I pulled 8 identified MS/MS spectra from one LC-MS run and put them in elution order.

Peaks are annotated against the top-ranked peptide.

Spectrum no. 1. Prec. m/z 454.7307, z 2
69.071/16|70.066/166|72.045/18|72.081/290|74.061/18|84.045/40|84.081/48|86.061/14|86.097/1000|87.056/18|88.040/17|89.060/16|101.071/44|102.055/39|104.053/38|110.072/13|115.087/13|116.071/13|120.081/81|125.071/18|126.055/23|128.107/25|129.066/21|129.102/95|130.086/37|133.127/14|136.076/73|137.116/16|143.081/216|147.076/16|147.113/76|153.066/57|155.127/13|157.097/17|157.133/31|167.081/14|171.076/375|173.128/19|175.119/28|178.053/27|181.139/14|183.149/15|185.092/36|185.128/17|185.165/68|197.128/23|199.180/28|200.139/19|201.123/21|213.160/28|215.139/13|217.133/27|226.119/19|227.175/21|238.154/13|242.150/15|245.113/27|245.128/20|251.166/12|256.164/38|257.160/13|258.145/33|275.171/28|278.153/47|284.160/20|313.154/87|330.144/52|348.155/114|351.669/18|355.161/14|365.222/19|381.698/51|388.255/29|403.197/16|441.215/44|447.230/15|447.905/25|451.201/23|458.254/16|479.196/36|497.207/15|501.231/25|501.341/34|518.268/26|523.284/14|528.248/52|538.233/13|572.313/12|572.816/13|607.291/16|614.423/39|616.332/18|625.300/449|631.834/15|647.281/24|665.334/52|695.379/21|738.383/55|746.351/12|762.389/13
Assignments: 147.113 is y1 +K; 278.153 is y2 +M; 441.215 is y3 +Y; 528.248 is y4 +S; 625.300 is y5 +P; 313.154 is y5²⁺; 738.383 is y6 +I; 171.076 is b2 +[Acetyl]-GA; 284.160 is b3 +I; 129.102 is y1-H2O; 130.086 is y1-NH3; 607.291 is y5-H2O; 153.066 is b2-H2O; 72.045 is a1; 143.081 is a2; 256.164 is a3; 157.097 is PS-CO internal; 157.133 is AI-CO internal; 167.081 is PS-H2O internal; 185.092 is PS internal; 185.128 is AI internal; 330.144 is PSY-H2O internal; 348.155 is PSY internal; 479.196 is PSYM internal; 70.066 is immonium P; 84.081 is immonium K-NH3; 86.097 is immonium L/I; 104.053 is immonium M; 136.076 is immonium Y
Sequences that fit:
1) [Acetyl]-GAIPSYMK (near certain)
Modifications: acetylation on the N-terminus | From protein: Serine/threonine-protein kinase 38 (STK38, Q15208) | Location: 455-462

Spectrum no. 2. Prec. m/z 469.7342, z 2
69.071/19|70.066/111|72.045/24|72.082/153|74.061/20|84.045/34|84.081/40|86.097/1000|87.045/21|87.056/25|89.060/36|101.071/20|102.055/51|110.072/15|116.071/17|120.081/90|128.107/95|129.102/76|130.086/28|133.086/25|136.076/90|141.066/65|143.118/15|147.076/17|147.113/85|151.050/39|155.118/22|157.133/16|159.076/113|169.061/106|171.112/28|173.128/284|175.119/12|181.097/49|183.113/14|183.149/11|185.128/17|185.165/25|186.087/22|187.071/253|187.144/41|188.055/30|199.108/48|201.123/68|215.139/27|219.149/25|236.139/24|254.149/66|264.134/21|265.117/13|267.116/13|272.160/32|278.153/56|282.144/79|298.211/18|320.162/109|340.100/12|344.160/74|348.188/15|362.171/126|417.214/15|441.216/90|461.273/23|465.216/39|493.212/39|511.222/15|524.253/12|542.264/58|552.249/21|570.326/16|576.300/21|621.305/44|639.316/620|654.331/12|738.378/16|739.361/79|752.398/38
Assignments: 147.113 is y1 +K; 278.153 is y2 +M; 441.216 is y3 +Y; 542.264 is y4 +T; 639.316 is y5 +P; 320.162 is y5²⁺; 752.398 is y6 +I; 187.071 is b2 +[Acetyl]-GS; 129.102 is y1-H2O; 130.086 is y1-NH3; 524.253 is y4-H2O; 621.305 is y5-H2O; 169.061 is b2-H2O; 282.144 is b3-H2O; 72.045 is a1; 159.076 is a2; 272.160 is a3; 171.112 is PT-CO internal; 173.128 is SI-CO internal; 181.097 is PT-H2O internal; 183.113 is SI-H2O internal; 199.108 is PT internal; 201.123 is SI internal; 265.117 is TY internal; 344.160 is PTY-H2O internal; 362.171 is PTY internal; 493.212 is PTYM internal; 70.066 is immonium P; 74.061 is immonium T; 84.081 is immonium K-NH3; 86.097 is immonium L/I; 136.076 is immonium Y
Sequences that fit:
1) [Acetyl]-GSIPTYMK (near certain)
Modifications: acetylation on the N-terminus | From protein: Serine/threonine-protein kinase 38-like (STK38L, Q9Y2H1) | Location: 453-460

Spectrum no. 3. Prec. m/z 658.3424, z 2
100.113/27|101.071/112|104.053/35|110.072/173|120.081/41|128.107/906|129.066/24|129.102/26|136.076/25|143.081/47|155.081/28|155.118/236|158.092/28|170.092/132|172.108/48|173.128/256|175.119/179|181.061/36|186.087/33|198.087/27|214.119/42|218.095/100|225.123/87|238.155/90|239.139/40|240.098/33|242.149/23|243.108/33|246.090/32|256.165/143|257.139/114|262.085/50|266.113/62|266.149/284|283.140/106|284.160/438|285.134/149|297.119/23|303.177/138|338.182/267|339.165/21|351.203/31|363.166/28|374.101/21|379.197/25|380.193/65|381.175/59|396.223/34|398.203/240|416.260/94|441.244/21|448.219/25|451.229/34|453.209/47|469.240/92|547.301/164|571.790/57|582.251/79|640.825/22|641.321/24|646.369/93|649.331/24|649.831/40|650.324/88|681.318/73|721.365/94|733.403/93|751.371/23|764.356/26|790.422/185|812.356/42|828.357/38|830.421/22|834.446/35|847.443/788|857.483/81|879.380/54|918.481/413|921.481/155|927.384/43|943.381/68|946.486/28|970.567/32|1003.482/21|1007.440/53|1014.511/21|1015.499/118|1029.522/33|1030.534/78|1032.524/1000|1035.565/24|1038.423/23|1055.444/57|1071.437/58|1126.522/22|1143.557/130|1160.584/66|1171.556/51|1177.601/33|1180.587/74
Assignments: 175.119 is y1 +R; 303.177 is y2 +Q; 416.260 is y3 +I; 547.301 is y4 +M; 646.369 is y5 +V; 733.403 is y6 +S; 790.422 is y7 +G; 847.443 is y8 +G; 918.481 is y9 +A; 1032.524 is y10 +N; 1160.584 is y11 +Q; 284.160 is b2 +[Acetyl]-IQ; 398.203 is b3 +N; 469.240 is b4 +A; 158.092 is y1-NH3; 830.421 is y8-NH3; 1014.511 is y10-H2O; 1015.499 is y10-NH3; 1143.557 is y11-NH3; 571.790 is y11-H2O²⁺; 266.149 is b2-H2O; 380.193 is b3-H2O; 381.175 is b3-NH3; 451.229 is b4-H2O; 751.371 is b8-H2O; 128.107 is a1; 256.165 is a2; 441.244 is a4; 649.331 is precursor-H2O²⁺; 649.831 is precursor-NH3²⁺; 129.066 is AG internal; 186.087 is NA internal; 242.149 is IQ internal; 243.108 is QN internal; 101.071 is immonium Q; 104.053 is immonium M
Sequences that fit:
1) [Acetyl]-IQNAGGSVMIQR (near certain)
Modifications: acetylation on the N-terminus

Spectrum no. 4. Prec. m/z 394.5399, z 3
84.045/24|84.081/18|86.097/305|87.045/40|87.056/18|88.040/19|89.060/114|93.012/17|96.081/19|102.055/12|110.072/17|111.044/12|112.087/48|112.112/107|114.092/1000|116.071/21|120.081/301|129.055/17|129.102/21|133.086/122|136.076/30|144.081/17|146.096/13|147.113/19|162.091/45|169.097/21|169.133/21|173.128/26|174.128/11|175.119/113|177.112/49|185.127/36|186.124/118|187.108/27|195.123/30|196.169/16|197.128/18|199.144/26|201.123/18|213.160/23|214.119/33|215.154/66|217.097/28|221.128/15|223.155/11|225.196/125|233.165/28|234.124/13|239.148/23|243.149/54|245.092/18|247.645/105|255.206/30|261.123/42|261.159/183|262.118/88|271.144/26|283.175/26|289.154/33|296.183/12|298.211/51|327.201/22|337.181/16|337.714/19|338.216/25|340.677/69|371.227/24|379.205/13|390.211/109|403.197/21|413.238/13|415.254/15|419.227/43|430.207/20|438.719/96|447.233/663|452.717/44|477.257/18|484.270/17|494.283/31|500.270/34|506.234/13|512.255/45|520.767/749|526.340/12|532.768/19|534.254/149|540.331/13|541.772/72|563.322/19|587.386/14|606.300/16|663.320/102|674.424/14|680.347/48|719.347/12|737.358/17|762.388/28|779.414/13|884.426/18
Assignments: 175.119 is y1 +R; 494.283 is y3 +YR; 247.645 is y3²⁺; 680.347 is y5 +GE; 340.677 is y5²⁺; 779.414 is y6 +V; 390.211 is y6²⁺; 447.233 is y7²⁺ +N; 520.767 is y8²⁺ +F; 289.154 is b2 +[Acetyl]-VF; 403.197 is b3 +N; 477.257 is y3-NH3; 606.300 is y4-NH3; 663.320 is y5-NH3; 762.388 is y6-NH3; 438.719 is y7-NH3²⁺; 512.255 is y8-NH3²⁺; 271.144 is b2-H2O; 114.092 is a1; 261.159 is a2; 186.124 is NV-CO internal; 214.119 is NV internal; 234.124 is FN-CO internal; 262.118 is FN internal; 506.234 is GEYR internal; 84.045 is immonium E-H2O; 87.056 is immonium N; 102.055 is immonium E; 112.087 is immonium R-NH3; 120.081 is immonium F; 136.076 is immonium Y
Sequences that fit:
1) [Acetyl]-VFNVGEYRR (near certain)
Modifications: acetylation on the N-terminus | From protein: 6-phosphofructo-2-kinase/fructose-2,6-bisphosphatase 3 (PFKFB3, Q16875) | Location: 68-76

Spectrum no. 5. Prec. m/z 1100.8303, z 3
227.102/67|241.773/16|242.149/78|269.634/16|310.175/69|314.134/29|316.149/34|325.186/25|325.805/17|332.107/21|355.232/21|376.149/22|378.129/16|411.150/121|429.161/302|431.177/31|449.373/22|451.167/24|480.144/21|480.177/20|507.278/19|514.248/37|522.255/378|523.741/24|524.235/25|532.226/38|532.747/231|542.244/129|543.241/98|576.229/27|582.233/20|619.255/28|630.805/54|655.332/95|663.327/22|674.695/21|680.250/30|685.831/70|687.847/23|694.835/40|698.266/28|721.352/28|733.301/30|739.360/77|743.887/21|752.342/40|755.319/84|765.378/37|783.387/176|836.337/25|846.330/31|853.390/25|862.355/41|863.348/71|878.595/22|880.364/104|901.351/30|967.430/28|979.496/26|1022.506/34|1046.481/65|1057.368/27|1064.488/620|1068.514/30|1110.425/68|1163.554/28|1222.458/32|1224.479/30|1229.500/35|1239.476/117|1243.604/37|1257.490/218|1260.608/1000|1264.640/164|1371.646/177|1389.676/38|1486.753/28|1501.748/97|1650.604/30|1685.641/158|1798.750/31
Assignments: 310.175 is y2 +YK; 522.255 is y4 +PD; 752.342 is y6 +TE; 853.390 is y7 +T; 967.430 is y8 +N; 1064.488 is y9 +P; 532.747 is y9²⁺; 1163.554 is y10 +V; 1260.608 is y11 +P; 630.805 is y11²⁺; 694.835 is y12²⁺ +Q; 1501.748 is y13 +L; 316.149 is b3 +SID; 431.177 is b4 +D; 532.226 is b5 +T; 619.255 is b6 +S; 733.301 is b7 +N; 880.364 is b8 +F; 1110.425 is b10 +DD; 1257.490 is b11 +F; 1685.641 is b15; 1046.481 is y9-H2O; 523.741 is y9-H2O²⁺; 524.235 is y9-NH3²⁺; 1371.646 is y12-NH3; 685.831 is y12-H2O²⁺; 862.355 is b8-H2O; 863.348 is b8-NH3; 1239.476 is b11-H2O; 1229.500 is a11; 227.102 is PE internal; 242.149 is LQ internal; 314.134 is PES internal; 325.186 is QPV internal; 332.107 is DDT internal; 355.232 is ILQ internal; 376.149 is PDY internal; 378.129 is FDD internal; 429.161 is PESD internal; 542.244 is PESDI internal; 543.241 is PNTTE internal; 655.332 is PESDIL internal
Sequences that fit:
1) SIDDTSNFDDFPESDILQPVPNTTEPDYK as its M+1 isotope (very likely)
Modifications: none | From protein: Serine/threonine-protein kinase 38-like (STK38L, Q9Y2H1) | Location: 404-432

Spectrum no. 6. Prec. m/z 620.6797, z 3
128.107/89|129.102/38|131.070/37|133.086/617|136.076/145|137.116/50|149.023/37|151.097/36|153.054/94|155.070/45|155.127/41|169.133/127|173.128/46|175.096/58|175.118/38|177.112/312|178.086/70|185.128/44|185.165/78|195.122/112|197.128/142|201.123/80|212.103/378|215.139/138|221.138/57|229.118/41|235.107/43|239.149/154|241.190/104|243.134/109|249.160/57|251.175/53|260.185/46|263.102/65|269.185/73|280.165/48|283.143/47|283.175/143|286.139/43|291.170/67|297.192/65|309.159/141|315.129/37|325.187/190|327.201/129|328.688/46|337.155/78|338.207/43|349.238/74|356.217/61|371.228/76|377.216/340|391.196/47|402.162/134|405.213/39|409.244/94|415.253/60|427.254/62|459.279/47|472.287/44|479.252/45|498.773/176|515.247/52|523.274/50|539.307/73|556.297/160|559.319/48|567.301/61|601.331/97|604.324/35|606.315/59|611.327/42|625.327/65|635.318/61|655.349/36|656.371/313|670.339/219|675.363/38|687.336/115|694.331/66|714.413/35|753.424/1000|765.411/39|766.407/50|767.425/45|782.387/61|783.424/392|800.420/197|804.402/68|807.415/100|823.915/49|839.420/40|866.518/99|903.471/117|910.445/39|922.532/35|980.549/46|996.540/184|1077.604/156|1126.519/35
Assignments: 559.319 is y7; 280.165 is y7²⁺; 656.371 is y8 +P; 328.688 is y8²⁺; 753.424 is y9 +P; 377.216 is y9²⁺; 980.549 is y11 +NL; 1077.604 is y12 +P; 539.307 is y12²⁺; 269.185 is b2 +[Acetyl]-IL; 356.217 is b3 +S; 427.254 is b4 +A; 556.297 is b5 +E; 670.339 is b6 +N; 783.424 is b7 +I; 129.102 is y1-H2O; 371.228 is y4-NH3; 251.175 is b2-H2O; 338.207 is b3-H2O; 409.244 is b4-H2O; 765.411 is b7-H2O; 128.107 is a1; 241.190 is a2; 212.103 is PGG internal; 315.129 is AEN internal; 325.187 is NIP internal; 402.162 is SAEN internal
Sequences that fit:
1) [Acetyl]-ILSAENIPNLPPGGGLAGK (near certain)
Modifications: acetylation on the N-terminus | From protein: Protein phosphatase 1B (PPM1B, O75688) | Location: 341-359

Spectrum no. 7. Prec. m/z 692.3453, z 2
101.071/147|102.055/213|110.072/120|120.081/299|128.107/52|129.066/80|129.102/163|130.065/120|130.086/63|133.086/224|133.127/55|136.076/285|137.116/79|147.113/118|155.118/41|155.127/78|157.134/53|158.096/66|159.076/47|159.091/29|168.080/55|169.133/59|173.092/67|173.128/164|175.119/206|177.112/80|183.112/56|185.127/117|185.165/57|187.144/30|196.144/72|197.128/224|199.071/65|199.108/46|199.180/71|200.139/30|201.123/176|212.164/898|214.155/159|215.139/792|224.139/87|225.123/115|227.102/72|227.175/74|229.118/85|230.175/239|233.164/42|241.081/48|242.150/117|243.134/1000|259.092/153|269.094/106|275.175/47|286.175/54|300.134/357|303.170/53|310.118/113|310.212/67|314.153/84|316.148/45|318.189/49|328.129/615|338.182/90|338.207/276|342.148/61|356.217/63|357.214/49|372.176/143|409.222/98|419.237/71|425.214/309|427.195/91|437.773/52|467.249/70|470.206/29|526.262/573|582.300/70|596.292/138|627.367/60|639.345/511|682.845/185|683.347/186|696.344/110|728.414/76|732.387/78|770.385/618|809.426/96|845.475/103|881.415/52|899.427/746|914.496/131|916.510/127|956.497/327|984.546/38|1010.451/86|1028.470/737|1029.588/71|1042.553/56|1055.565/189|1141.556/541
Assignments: 175.119 is y1 +R; 338.182 is y2 +Y; 425.214 is y3 +S; 526.262 is y4 +T; 639.345 is y5 +L; 770.385 is y6 +M; 899.427 is y7 +E; 1028.470 is y8 +E; 1141.556 is y9 +L; 243.134 is b2 +Q[Deamidated]L; 356.217 is b3 +L; 881.415 is y7-H2O; 1010.451 is y8-H2O; 225.123 is b2-H2O; 338.207 is b3-H2O; 467.249 is b4-H2O; 596.292 is b5-H2O; 102.055 is a1; 215.139 is a2; 199.180 is LL-CO internal; 227.175 is LL internal; 241.081 is EE-H2O internal; 259.092 is EE internal; 372.176 is LEE internal; 136.076 is immonium Y
Sequences that fit:
1) Q[Deamidated]LLEEMLTSYR (near certain)
Modifications: deamidation on Q1 | From protein: Protein phosphatase 1B (PPM1B, O75688) | Location: 409-419

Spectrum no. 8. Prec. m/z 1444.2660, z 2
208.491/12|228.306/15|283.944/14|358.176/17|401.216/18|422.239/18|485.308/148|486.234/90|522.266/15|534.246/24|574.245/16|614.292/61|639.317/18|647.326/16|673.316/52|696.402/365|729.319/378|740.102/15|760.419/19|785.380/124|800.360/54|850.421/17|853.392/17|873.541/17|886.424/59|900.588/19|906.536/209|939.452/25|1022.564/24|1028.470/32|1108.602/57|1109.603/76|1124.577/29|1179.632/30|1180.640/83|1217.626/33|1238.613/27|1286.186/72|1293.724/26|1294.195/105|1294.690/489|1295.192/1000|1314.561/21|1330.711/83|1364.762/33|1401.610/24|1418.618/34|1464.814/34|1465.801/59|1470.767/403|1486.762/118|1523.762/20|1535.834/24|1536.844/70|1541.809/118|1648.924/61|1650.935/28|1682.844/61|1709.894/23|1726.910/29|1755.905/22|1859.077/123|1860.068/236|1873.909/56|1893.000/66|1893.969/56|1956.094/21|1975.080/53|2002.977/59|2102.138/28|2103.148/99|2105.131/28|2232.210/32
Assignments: 485.308 is y4; 696.402 is y6 +PN; 906.536 is y8 +PI; 1108.602 is y10 +SD; 1179.632 is y11 +A; 1464.814 is y14 +TAL; 1535.834 is y15 +A; 1648.924 is y16 +L; 1859.077 is y18 +PI; 2102.138 is y21 +GAD; 1294.195 is y25²⁺; 785.380 is b7; 1028.470 is b10 +GAD; 1238.613 is b12 +PI; 1523.762 is b15 +LAT; 1956.094 is y19-H2O; 639.317 is b6-H2O; 358.176 is PPY internal; 422.239 is PIPN internal; 486.234 is PPYQ internal; 614.292 is PPYQGA internal; 1109.603 is y10 13C; 1180.640 is y11 13C; 1294.690 is y25²⁺ 13C; 1295.192 is y25²⁺ 13C2; 1536.844 is y15 13C; 1860.068 is y18 13C; 2103.148 is y21 13C
Sequences that fit:
1) EVAPPYQGADPILATALASDPIPNPLQK as its M+1 isotope (very likely)
Modifications: none | From protein: Tumor necrosis factor receptor superfamily member 1A (TNFRSF1A, P19438) | Location: 313-340

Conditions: The sample is from Homo sapiens. Sample details: strain: A549; material: cells; treatment: TNF-alpha; extract: FLAG-TNF receptor complex pull-down, in-gel digestion; method: SILAC labelling; fraction: 5. Proteins were proteolysed with trypsin. Fragmentation technique: HCD.